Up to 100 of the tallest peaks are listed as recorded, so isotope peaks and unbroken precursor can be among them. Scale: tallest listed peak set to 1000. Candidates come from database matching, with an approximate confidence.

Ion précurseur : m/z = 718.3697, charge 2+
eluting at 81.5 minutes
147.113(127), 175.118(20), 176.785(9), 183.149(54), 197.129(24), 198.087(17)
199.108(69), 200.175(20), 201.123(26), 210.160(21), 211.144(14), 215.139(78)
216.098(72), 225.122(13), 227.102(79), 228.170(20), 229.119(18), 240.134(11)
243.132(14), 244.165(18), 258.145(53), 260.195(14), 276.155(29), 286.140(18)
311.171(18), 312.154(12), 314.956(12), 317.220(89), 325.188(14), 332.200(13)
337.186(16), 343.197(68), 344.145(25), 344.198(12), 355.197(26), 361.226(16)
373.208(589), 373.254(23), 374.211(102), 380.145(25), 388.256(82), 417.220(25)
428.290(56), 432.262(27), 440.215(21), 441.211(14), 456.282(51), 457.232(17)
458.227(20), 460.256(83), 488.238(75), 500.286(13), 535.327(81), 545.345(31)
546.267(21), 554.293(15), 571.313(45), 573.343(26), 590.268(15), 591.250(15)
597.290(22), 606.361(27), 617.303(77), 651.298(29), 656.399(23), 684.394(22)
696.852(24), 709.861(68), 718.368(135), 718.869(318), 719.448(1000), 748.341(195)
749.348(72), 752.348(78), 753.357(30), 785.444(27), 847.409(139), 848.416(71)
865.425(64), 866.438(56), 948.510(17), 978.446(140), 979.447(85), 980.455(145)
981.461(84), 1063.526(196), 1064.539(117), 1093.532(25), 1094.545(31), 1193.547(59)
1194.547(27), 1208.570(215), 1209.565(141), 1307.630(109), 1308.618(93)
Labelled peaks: 373.21 [y(3)] | 1208.57 [y(10)] | 1063.53 [b(9)] | 980.46 [y(8)] | 1209.57 [y(10) isotope] | 847.41 [y(7)-H2O] | 718.37 [precursor++] | 147.11 [y(1)] | 1064.54 [b(9) isotope] | 1307.63 [y(11)] | 374.21 [y(3) isotope] | 981.46 [y(8) isotope] | 227.10 [internal PE] | 215.14 [internal IT] | 752.35 [y(6)] | 488.24 [y(4)] | 848.42 [y(7)-H2O isotope] | 199.11 [internal PE-CO] | 343.20 [b(3)] | 709.86 [precursor-NH3++] | 865.43 [y(7)] | 258.15 [y(2)-H2O] | 456.28 [b(4)] | 571.31 [b(5)] | 1094.55 [y(9) isotope] | 753.36 [y(6) isotope] | 276.16 [y(2)] | 651.30 [y(5)] | 785.44 [b(7)] | 201.12 [internal DI-CO] | 355.20 [y(3)-H2O] | 380.15 [internal TYD] | 344.15 [internal DID] | 1093.53 [y(9)] | 197.13 [internal IT-H2O] | 656.40 [a(6)] | 684.39 [b(6)] | 210.16 [b(2)-H2O] | 228.17 [b(2)] | 200.18 [a(2)] | 229.12 [internal DI] | 948.51 [b(8)] | 457.23 [internal DIDI] | 554.29 [b(5)-NH3] | 325.19 [b(3)-H2O] | 211.14 [b(2)-NH3] | 344.20 [b(3) isotope]
Likeliest peptide: KVDIDITYDPEK
Reliability: 99%
Lower-ranked matches: -
PTMs: none | Formula: C64H102N14O23 | Error: +0.4 ppm | Explained intensity: 52% | Cleavages seen: 11 of 11 | Species: Bdellovibrio bacteriovorus | Neutral mass: 1434.725 Da | Stretches of unproven order: none

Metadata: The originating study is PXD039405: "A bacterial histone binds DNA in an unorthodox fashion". The sample: organism: Bdellovibrio bacteriovorus; material: cells; extract: whole cell extract; method: Q Exactive, HCD, 120 min gradient. Digest: trypsin. Fragmentation mode: HCD.